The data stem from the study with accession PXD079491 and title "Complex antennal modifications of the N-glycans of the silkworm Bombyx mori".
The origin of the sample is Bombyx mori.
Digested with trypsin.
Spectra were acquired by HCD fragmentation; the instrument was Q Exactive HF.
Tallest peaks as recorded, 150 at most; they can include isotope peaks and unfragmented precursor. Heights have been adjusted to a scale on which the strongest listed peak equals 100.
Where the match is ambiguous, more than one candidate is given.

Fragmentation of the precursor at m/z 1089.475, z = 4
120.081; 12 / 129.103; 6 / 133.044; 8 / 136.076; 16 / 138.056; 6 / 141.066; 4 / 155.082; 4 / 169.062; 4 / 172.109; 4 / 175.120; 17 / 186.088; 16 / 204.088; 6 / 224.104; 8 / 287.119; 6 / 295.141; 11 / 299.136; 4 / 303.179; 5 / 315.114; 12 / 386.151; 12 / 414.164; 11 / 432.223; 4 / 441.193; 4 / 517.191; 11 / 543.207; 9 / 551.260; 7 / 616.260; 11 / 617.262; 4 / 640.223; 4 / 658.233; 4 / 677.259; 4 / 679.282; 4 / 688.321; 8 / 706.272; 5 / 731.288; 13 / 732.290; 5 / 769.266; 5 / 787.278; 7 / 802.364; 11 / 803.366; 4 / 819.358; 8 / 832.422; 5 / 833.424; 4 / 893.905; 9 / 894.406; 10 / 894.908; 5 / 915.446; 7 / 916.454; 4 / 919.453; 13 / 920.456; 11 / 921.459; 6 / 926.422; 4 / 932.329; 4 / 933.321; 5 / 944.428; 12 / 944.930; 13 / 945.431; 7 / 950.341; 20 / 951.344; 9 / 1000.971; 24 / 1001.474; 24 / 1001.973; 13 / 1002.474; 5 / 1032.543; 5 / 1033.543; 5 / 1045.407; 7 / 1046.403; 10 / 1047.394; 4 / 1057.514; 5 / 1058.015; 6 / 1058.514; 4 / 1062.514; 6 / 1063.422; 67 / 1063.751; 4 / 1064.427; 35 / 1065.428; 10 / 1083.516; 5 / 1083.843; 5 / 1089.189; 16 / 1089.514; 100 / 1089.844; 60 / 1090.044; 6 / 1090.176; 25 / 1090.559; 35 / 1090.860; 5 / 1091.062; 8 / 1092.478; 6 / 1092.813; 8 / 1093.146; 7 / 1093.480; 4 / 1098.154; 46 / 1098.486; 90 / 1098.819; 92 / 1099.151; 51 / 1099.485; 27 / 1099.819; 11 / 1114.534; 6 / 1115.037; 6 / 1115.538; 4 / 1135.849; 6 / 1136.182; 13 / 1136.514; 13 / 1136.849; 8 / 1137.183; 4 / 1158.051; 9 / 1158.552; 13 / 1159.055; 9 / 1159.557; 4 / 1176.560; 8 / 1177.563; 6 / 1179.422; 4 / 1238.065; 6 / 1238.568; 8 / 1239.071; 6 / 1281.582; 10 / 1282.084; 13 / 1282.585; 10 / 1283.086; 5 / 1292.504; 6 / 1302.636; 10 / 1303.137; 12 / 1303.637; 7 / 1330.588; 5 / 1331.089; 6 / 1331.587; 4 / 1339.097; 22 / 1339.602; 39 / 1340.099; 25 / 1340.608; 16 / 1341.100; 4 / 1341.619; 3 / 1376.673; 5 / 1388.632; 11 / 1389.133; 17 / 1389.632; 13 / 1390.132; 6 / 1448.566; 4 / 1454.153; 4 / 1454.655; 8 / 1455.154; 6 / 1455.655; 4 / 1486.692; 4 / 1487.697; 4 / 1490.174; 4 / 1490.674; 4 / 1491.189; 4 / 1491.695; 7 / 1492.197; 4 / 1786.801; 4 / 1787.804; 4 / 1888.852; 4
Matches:
1) EDPSNDEYLPGC(cam)AMVDSC(cam)SNILTGDQFYNFLNHNFDR | firm
Molecular formula: C186H268N50O66S3
Measured neutral mass: 4353.871 Da
Order not shown by the fragments: E1-N5, P10-A13, G24-Q26, F27-Y28, N34-D36
Fragment matches:
- imm(F), 120.081
- imm(C(cam)), 133.044
- imm(Y), 136.076
- int. PG, 155.082
- y(1), 175.120
- int. PSN, 299.136
- int. PGC(cam), 315.114
- int. PGC(cam)A, 386.151
- int. DPSN, 414.164
- int. PGC(cam)AM, 517.191
- b(5), 543.207
- y(4), 551.260
- int. PGC(cam)AMV, 616.260
- int. PGC(cam)AMV isotope, 617.262
- b(6)-H2O, 640.223
- b(6), 658.233
- y(5), 688.321
- int. PSNDEY, 706.272
- b(7)-H2O, 769.266
- b(7), 787.278
- y(6), 802.364
- y(6) isotope, 803.366
- y(14)^2+, 893.905
- y(14)^2+ isotope, 894.406
- y(14)^2+ 2nd isotope, 894.908
- y(7), 915.446
- y(7) isotope, 916.454
- b(8)-H2O, 932.329
- b(8)-NH3, 933.321
- y(15)^2+, 944.428
- y(15)^2+ isotope, 944.930
- y(15)^2+ 2nd isotope, 945.431
- b(8), 950.341
- b(8) isotope, 951.344
- y(16)^2+, 1000.971
- y(16)^2+ isotope, 1001.474
- y(16)^2+ 2nd isotope, 1001.973
- y(16)^2+ 3rd isotope, 1002.474
- b(9)-H2O, 1045.407
- b(9)-NH3, 1046.403
- y(17)^2+, 1057.514
- y(17)^2+ isotope, 1058.015
- y(17)^2+ 2nd isotope, 1058.514
- y(8), 1062.514
- b(9), 1063.422
- b(9) isotope, 1064.427
- b(9) 2nd isotope, 1065.428
- y(28)^3+, 1098.154
- y(28)^3+ isotope, 1098.486
- y(28)^3+ 2nd isotope, 1098.819
- y(28)^3+ 3rd isotope, 1099.151
- y(18)^2+, 1114.534
- y(18)^2+ isotope, 1115.037
- y(18)^2+ 2nd isotope, 1115.538
- y(29)^3+, 1135.849
- y(29)^3+ isotope, 1136.182
- y(29)^3+ 2nd isotope, 1136.514
- y(29)^3+ 3rd isotope, 1136.849
- y(19)^2+, 1158.051
- y(19)^2+ isotope, 1158.552
- y(19)^2+ 2nd isotope, 1159.055
- y(19)^2+ 3rd isotope, 1159.557
- y(9), 1176.560
- y(9) isotope, 1177.563
- y(20)^2+, 1238.065
- y(20)^2+ isotope, 1238.568
- y(20)^2+ 2nd isotope, 1239.071
- y(21)^2+, 1281.582
- y(21)^2+ isotope, 1282.084
- y(21)^2+ 2nd isotope, 1282.585
- y(21)^2+ 3rd isotope, 1283.086
- y(22)-NH3^2+, 1330.588
- y(22)-NH3^2+ isotope, 1331.089
- y(22)-NH3^2+ 2nd isotope, 1331.587
- y(22)^2+, 1339.097
- y(22)^2+ isotope, 1339.602
- y(22)^2+ 2nd isotope, 1340.099
- y(22)^2+ 3rd isotope, 1340.608
- y(23)^2+, 1388.632
- y(23)^2+ isotope, 1389.133
- y(23)^2+ 2nd isotope, 1389.632
- y(23)^2+ 3rd isotope, 1390.132
- b(13), 1448.566
- y(24)^2+, 1454.153
- y(24)^2+ isotope, 1454.655
- y(24)^2+ 2nd isotope, 1455.154
- y(24)^2+ 3rd isotope, 1455.655
- y(11), 1486.692
- y(11) isotope, 1487.697
- y(14), 1786.801
- y(14) isotope, 1787.804
Likely co-fragmented peptide: ANVDDFPLC(cam)VHLVSDEYEQLSSEALEAGR/3 at m/z 1088.52, with b(2) 186.088, y(3) 303.179, y(4) 432.223, y(8) 832.422, y(9) 919.453, y(10) 1032.543